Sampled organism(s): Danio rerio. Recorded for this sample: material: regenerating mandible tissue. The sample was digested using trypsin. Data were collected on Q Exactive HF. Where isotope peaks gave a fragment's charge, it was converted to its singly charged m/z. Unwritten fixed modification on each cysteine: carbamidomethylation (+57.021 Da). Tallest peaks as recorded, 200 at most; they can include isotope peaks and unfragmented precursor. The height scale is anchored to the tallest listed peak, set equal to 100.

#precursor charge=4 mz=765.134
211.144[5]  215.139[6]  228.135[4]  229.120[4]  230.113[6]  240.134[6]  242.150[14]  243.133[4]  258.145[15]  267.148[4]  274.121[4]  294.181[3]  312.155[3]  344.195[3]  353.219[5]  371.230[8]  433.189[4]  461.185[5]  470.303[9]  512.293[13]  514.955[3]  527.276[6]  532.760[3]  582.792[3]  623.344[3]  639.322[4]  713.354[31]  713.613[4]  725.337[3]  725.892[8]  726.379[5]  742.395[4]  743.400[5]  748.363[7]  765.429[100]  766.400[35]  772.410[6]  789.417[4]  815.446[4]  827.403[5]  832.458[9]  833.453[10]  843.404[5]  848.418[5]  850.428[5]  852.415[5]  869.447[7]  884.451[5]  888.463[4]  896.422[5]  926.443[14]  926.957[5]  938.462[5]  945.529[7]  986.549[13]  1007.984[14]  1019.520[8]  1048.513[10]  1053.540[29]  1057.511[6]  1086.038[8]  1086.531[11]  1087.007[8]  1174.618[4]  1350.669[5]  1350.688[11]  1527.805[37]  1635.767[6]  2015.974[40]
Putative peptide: SVALVLSGCGVYDGTEVHEASAIMVHLSR (0.90)
Formula: C131H213N37O43S2; Matched intensity: 23%; Backbone bonds with an ion: 10 of 28; Source protein: Si:ch211-153b23.5 (si:ch211-153b23.5, E7F569); Neutral mass: 3056.507 Da
Identified fragments: y4 = 512.293; y6 = 742.395; y12 = 1350.688; y17²⁺ = 926.443; y18²⁺ = 1007.984; y19²⁺ = 1057.511; y20²⁺ = 1086.038; y25³⁺ = 896.422; b3 = 258.145; b4 = 371.230; b5 = 470.303; y19-H2O²⁺ = 1048.513; b3-H2O = 240.134; b4-H2O = 353.219; b9-H2O = 869.447; internal ASA = 230.113; y20²⁺ iso1 = 1086.531